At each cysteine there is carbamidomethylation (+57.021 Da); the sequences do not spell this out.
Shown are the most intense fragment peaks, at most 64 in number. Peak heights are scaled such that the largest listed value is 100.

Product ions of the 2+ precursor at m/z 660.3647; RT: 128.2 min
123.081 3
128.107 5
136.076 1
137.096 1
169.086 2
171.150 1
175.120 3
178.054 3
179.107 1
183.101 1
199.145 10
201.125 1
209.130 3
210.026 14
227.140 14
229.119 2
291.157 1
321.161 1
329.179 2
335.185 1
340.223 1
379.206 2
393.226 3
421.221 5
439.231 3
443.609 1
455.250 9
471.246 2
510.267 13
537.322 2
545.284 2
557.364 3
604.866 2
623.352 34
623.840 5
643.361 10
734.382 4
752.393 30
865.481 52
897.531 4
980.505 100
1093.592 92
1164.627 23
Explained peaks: none
Top hit: no reliable match

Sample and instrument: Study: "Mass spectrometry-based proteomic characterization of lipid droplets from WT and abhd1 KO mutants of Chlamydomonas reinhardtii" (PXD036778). The analysed material came from Chlamydomonas reinhardtii. Recorded for this sample: material: isolated lipid droplets; treatment: nitrogen starvation; genotype: abhd1-1 knockout. Proteins were subjected to digestion with trypsin. Acquisition was done on Q Exactive HF.